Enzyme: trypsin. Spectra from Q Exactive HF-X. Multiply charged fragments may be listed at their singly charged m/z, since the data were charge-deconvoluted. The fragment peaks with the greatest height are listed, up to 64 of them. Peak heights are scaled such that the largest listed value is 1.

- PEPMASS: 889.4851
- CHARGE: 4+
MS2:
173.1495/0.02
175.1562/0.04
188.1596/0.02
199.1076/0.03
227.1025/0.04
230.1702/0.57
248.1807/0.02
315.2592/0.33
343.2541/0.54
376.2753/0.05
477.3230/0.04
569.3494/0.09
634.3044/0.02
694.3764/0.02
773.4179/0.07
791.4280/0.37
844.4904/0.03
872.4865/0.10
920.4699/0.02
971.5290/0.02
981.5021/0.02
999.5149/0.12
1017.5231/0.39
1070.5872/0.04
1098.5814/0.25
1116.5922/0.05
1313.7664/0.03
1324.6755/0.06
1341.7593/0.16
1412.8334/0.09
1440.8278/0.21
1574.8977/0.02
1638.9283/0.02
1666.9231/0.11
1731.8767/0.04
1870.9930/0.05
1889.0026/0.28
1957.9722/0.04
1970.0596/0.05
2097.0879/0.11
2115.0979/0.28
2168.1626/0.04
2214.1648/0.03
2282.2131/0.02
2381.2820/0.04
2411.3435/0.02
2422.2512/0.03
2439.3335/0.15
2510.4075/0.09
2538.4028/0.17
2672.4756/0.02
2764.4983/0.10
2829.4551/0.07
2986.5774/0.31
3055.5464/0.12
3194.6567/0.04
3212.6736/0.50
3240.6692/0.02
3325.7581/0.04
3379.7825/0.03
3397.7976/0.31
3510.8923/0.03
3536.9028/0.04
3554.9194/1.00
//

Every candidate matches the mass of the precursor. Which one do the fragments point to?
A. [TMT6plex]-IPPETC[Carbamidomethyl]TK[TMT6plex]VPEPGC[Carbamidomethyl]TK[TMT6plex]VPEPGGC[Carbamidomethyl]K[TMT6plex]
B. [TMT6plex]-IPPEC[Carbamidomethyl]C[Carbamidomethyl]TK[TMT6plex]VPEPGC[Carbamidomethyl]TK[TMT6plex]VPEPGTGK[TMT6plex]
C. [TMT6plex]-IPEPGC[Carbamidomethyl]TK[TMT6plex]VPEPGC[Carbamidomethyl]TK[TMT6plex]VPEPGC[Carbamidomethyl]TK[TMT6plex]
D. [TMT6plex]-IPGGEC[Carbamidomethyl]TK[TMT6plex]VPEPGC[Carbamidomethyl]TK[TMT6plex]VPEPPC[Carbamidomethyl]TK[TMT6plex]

The answer is C. Ion matches (b and y): 3 for A, 3 for B, 22 for C and 4 for D.

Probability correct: 99%
Marked peaks: internal-PE-CO at 199.1076, internal-PE at 227.1025, intact tag at 230.1702, a1 at 315.2592, b1 at 343.2541, y1 at 376.2753, y2 at 477.3230, b3 at 569.3494, y4 at 694.3764, y5-H2O at 773.4179, y5 at 791.4280, internal-PGC[Carbamidomethyl]TK[TMT6plex]V at 872.4865, y6 at 920.4699, y7-H2O at 999.5149, y7 at 1017.5231, y8-H2O at 1098.5814, y8 at 1116.5922, a8 at 1313.7664, b8 at 1341.7593, a9 at 1412.8334, b9 at 1440.8278, y10 at 1574.8977, a11 at 1638.9283, b11 at 1666.9231, y13-H2O at 1870.9930, y13 at 1889.0026, y15-H2O at 2097.0879, y15 at 2115.0979, y16 at 2214.1648, a16 at 2411.3435, b16 at 2439.3335, a17 at 2510.4075, b17 at 2538.4028, y18 at 2672.4756, b19 at 2764.4983, y21 at 2986.5774, y23-H2O at 3194.6567, y23 at 3212.6736, p at 3554.9194